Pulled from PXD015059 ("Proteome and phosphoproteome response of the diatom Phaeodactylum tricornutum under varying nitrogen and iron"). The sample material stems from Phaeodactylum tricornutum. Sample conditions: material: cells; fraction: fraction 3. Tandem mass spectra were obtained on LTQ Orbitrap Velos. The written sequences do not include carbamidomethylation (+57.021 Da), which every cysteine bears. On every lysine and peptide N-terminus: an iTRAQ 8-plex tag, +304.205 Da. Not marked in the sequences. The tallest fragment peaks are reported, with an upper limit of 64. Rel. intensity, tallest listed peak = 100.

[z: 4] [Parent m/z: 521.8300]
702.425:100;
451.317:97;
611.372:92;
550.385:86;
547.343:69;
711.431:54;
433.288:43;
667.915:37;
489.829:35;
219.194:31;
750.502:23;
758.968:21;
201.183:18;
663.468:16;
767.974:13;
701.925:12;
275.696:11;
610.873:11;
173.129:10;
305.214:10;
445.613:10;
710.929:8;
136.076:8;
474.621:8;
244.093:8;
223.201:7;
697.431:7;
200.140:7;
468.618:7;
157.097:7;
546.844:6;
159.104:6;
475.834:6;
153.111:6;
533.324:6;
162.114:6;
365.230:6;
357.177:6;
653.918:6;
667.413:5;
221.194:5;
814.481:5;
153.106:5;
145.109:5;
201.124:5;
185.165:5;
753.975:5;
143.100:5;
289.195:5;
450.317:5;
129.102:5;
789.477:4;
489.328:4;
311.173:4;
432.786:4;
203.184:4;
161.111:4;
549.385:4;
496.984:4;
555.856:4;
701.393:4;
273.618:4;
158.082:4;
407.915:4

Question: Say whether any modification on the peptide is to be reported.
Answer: No modifications to list.

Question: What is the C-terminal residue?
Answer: Lysine, K.

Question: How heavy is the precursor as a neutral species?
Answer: 2083.291 Da, from (m/z − 1.00728) × 4.

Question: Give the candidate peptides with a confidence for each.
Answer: QKLDQLSIVK [secure]

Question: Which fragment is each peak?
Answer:
- y1, 451.317
- y2, 550.385
- y2(2+), 275.696
- y3, 663.468
- y4, 750.502
- b3(2+), 489.829
- b4(2+), 547.343
- b5(2+), 611.372
- b6(2+), 667.915
- b7(2+), 711.431
- b8(2+), 767.974
- b7-H2O(2+), 702.425
- b8-H2O(2+), 758.968
- int(LS-CO), 173.129
- int(LS), 201.124
- int(DQ), 244.093
- int(LDQ), 357.177
- int(KLDQ), 789.477
- cleaved tag, 305.214

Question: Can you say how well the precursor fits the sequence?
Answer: The expected m/z is 521.8356, making the error -10.7 ppm.

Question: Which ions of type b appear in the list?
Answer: b3, b4, b5, b6, b7 and b8.

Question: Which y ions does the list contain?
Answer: y1, y2, y3 and y4.

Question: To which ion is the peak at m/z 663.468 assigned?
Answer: Peak m/z 663.468 -> y3: the last 3 residues (IVK), charge 1+.